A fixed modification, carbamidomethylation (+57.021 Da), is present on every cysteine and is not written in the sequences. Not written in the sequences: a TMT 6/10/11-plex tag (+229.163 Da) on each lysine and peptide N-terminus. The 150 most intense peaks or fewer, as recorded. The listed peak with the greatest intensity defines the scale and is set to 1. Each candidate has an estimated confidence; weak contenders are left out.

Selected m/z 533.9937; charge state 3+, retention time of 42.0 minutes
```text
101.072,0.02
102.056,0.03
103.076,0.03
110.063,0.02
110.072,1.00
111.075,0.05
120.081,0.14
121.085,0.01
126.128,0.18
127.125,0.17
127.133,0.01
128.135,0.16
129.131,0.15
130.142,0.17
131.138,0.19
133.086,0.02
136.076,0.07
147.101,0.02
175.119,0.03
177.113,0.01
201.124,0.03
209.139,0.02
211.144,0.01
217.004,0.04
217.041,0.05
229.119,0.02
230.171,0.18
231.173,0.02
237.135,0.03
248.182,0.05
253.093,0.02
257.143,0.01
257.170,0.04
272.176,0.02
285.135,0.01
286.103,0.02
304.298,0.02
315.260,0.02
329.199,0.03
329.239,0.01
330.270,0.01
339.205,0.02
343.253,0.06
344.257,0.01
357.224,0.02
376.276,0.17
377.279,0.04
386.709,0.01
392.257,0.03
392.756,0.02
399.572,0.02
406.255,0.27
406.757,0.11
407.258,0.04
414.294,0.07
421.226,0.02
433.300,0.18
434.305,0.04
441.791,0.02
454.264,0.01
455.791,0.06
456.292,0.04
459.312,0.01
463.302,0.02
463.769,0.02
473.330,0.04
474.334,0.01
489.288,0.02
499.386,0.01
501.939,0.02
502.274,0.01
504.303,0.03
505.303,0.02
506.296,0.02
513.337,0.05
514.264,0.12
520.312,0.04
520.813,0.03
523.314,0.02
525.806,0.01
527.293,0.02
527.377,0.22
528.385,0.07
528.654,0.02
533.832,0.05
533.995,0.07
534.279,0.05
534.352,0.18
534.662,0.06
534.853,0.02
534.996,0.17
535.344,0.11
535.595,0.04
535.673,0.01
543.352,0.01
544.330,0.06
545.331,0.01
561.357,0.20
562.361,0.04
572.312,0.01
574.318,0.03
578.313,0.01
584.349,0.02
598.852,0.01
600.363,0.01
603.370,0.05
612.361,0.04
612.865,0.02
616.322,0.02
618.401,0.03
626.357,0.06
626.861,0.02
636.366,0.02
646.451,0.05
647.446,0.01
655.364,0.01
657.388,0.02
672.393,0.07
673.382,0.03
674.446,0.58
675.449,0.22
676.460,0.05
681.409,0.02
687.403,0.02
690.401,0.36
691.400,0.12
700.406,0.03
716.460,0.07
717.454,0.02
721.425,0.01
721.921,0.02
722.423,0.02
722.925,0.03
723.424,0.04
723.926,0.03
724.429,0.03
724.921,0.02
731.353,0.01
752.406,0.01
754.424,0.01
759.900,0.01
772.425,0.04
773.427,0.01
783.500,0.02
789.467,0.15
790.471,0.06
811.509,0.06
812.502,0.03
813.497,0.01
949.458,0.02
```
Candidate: LALFHVEQGK (very strong, 99%)
Modifications: only the fixed ones
Calculated mass: 1598.9550 Da
Precursor error: +2.7 ppm
Share of listed intensity explained: 69%
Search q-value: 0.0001
Precursor neutral mass: 1598.959 Da
Order not fixed by the main ion series: none
Annotation:
imm(Q): 101.07
imm(E): 102.06
imm(H): 110.07
imm(H) 13C: 111.08
imm(F): 120.08
imm(F) 13C: 121.09
reporter: 126.13
reporter: 127.13
reporter: 127.13
reporter: 128.14
reporter: 129.13
reporter: 130.14
reporter: 131.14
internal-VE-CO: 201.12
internal-HV-CO: 209.14
internal-VE: 229.12
tag ion: 230.17
tag ion 13C: 231.17
internal-HV: 237.14
internal-FH-CO: 257.14
internal-FH: 285.14
a1: 315.26
b1: 343.25
b1 13C: 344.26
y1: 376.28
y1 13C: 377.28
b5²⁺: 406.26
b5²⁺ 13C: 406.76
b5²⁺ 13C2: 407.26
b2: 414.29
y2: 433.30
y2 13C: 434.31
b6²⁺: 455.79
b6²⁺ 13C: 456.29
y6²⁺: 463.77
a3: 499.39
b7²⁺: 520.31
b7²⁺ 13C: 520.81
b3: 527.38
b3 13C: 528.39
p³⁺: 534.00
y3-NH3: 544.33
y3-NH3 13C: 545.33
y3: 561.36
y3 13C: 562.36
b8²⁺: 584.35
a4: 646.45
y4-H2O: 672.39
y4-NH3: 673.38
b4: 674.45
b4 13C: 675.45
y4: 690.40
y4 13C: 691.40
y5: 789.47
y5 13C: 790.47
b5: 811.51

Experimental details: Biological source: Rattus norvegicus. The sample: material: adenohypophysis; multiplexed conditions: negative control and GnRH (gonadorelin) treated. The sample was digested using trypsin. The measurements used Q Exactive HF as the mass spectrometer and HCD for fragmentation.